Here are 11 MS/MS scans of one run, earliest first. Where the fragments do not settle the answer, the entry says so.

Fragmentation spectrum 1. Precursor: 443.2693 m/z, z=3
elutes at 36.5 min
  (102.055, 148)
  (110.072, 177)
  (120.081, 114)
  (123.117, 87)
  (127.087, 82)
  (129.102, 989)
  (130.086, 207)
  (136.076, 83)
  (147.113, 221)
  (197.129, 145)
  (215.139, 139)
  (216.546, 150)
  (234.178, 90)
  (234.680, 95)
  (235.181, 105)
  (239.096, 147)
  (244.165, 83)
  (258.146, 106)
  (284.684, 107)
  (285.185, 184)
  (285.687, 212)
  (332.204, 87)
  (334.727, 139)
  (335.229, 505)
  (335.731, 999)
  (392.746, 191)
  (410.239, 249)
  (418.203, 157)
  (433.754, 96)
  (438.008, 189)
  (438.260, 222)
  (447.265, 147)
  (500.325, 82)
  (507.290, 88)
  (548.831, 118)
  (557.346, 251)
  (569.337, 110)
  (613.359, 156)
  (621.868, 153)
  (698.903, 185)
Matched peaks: 102.055 is E immonium | 127.087 is b2-NH3++ | 129.102 is y1-H2O | 130.086 is y1-NH3 | 147.113 is y1 | 258.146 is y2-H2O | 569.337 is b5 | 613.359 is y5-H2O
Rank 1: LRLGEKEILEK - toss-up

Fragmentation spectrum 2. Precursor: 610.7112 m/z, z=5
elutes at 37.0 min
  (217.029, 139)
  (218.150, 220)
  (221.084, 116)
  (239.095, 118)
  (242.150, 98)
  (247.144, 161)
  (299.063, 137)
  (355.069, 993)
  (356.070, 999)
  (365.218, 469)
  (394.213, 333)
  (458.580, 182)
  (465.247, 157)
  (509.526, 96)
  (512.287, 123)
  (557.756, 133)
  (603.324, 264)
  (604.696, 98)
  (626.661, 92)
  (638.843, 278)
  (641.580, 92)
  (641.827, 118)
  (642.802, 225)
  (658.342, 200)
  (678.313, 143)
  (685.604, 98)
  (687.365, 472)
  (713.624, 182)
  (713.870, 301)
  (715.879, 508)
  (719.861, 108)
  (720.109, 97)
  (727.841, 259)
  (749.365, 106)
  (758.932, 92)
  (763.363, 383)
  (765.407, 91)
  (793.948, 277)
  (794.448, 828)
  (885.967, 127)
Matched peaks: nothing assigned
Rank 1: not identified

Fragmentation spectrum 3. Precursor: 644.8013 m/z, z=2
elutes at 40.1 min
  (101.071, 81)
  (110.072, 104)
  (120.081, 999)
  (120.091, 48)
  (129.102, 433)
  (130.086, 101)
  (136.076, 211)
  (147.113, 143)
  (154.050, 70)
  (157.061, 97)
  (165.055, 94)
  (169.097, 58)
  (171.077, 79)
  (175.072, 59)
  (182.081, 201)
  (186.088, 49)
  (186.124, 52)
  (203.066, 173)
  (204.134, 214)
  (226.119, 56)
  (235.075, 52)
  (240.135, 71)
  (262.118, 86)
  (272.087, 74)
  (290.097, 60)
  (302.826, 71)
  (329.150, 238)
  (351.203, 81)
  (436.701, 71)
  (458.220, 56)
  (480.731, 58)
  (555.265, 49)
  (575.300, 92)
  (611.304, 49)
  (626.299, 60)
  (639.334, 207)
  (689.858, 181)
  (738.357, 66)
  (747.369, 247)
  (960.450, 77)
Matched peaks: nothing assigned
Rank 1: unidentified

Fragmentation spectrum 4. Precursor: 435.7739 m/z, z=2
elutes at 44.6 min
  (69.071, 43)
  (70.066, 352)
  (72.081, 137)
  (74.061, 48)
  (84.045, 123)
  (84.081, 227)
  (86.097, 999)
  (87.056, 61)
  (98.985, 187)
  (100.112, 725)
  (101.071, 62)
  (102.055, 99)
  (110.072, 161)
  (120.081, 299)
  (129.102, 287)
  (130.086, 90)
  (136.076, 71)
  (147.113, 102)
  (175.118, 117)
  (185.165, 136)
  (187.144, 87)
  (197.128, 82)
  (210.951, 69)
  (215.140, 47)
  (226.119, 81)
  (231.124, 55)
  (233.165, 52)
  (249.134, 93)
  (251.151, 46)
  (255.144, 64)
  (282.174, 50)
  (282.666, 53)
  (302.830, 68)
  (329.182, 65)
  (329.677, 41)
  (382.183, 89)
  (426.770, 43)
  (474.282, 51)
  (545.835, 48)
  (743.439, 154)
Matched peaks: nothing assigned
Rank 1: no reliable match

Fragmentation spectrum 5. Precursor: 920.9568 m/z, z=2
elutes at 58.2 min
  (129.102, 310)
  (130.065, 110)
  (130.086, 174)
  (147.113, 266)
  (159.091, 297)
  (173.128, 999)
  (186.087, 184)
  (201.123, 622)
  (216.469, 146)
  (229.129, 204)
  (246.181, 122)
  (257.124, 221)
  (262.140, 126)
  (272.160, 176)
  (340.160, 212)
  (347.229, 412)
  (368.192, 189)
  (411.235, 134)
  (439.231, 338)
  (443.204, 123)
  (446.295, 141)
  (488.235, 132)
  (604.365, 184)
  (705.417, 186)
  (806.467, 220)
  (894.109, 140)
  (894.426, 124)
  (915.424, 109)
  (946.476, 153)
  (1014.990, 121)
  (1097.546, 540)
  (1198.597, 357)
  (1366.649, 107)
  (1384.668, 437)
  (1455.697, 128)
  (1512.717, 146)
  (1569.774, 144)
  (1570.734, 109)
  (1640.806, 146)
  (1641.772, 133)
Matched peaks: nothing assigned
Rank 1: not identified

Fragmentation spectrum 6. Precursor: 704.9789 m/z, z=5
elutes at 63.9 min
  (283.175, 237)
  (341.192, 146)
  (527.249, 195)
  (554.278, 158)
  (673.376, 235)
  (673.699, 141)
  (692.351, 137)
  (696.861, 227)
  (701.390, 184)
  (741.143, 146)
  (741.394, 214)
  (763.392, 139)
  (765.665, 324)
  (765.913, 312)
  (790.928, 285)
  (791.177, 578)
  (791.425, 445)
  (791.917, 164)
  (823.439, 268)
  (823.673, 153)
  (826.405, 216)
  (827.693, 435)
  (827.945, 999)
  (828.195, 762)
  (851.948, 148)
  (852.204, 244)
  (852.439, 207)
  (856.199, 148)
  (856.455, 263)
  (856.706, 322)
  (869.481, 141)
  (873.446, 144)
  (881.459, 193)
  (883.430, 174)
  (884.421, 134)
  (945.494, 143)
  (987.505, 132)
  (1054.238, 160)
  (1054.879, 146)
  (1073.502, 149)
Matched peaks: nothing assigned
Rank 1: not identified

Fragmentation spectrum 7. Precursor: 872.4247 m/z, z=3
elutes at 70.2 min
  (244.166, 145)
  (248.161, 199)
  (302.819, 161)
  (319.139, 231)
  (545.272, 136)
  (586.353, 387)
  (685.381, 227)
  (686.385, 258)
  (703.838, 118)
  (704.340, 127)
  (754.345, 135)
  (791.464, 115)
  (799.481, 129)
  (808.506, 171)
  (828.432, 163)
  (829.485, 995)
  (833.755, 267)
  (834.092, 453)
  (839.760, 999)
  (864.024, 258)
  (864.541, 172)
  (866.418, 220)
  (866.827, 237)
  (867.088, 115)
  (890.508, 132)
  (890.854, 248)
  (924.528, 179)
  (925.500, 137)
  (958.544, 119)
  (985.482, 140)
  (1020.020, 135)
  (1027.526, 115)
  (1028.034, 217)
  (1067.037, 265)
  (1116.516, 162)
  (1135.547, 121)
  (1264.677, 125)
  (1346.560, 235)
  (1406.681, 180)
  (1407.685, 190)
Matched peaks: nothing assigned
Rank 1: not identified

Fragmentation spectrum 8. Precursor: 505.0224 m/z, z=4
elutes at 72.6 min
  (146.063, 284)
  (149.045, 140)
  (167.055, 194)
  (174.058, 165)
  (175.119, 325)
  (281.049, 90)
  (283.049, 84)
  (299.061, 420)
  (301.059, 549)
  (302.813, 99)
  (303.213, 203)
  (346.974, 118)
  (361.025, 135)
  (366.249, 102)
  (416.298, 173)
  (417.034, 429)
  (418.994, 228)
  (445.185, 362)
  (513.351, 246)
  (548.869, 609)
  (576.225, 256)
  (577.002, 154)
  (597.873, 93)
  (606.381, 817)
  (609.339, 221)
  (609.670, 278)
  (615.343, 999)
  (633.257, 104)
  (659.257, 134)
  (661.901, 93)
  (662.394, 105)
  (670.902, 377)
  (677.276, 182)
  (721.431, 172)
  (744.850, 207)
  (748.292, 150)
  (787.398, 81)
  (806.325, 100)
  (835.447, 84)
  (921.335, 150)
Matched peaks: nothing assigned
Rank 1: unidentified

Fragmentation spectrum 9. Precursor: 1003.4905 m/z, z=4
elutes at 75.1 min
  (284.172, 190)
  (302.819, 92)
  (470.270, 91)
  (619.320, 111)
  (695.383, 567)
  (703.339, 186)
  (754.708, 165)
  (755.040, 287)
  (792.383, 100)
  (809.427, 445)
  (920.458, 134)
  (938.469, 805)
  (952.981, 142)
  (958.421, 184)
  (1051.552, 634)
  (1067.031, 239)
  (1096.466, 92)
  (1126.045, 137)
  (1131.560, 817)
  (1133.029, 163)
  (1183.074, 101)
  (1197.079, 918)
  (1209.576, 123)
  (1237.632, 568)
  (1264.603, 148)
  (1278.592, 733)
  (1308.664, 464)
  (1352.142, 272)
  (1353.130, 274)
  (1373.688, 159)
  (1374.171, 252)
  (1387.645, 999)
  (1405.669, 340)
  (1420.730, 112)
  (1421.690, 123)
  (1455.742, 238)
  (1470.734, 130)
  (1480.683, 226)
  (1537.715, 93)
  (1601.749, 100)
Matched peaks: 284.172 is y2 | 470.270 is y4 | 619.320 is y10++ | 695.383 is y6 | 754.708 is b22+++ | 755.040 is b22+++ isotope | 809.427 is y7 | 920.458 is y8-H2O | 938.469 is y8 | 952.981 is b19++ | 1051.552 is y9 | 1067.031 is b21++ | 1131.560 is b22++ | 1197.079 is b23++ | 1237.632 is y10 | 1278.592 is b24++ | 1308.664 is y11 | 1352.142 is b25++ | 1387.645 is b26++ | 1455.742 is y12 | 1480.683 is b27++ | 1601.749 is b29++
Rank 1: SSGPPTTIPRSRSGVSSSYVEEMYFAWLENPQSVHK - very likely

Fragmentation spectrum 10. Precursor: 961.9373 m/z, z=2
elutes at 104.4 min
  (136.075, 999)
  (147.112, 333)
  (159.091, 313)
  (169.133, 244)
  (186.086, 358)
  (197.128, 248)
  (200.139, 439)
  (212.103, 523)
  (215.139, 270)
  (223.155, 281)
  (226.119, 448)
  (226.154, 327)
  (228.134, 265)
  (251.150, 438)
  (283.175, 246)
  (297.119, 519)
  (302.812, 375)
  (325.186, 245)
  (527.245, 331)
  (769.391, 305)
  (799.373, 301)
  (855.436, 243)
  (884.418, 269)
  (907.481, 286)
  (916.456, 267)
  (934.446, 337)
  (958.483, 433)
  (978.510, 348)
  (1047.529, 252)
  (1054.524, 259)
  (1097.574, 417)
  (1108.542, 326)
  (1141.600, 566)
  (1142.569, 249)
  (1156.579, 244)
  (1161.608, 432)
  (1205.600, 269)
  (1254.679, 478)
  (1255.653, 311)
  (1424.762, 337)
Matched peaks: nothing assigned
Rank 1: no peptide assigned

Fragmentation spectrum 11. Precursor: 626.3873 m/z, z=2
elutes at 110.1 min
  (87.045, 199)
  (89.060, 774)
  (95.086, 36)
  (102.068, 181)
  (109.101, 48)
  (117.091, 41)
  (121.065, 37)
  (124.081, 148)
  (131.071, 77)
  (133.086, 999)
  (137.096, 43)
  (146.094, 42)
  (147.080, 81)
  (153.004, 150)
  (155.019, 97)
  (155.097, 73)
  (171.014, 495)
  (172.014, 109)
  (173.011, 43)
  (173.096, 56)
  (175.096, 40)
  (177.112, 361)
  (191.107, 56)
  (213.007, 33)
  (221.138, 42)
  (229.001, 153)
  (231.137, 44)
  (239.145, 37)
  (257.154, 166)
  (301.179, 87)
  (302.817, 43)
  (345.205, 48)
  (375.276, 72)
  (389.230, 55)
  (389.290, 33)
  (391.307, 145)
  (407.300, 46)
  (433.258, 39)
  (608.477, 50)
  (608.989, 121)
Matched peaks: nothing assigned
Rank 1: no confident match

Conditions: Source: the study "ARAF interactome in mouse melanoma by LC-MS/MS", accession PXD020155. Biological source: Mus musculus. Conditions of this sample: strain: NRAS-mutated mouse melanoma cells; material: cultured melanoma cells; medium: HAM F-12 with 10% fetal bovine serum; extract: anti-ARAF immunoprecipitation, on-bead tryptic digest. The protease used was trypsin. Fragmentation was carried out by HCD, with Q Exactive HF-X as the instrument.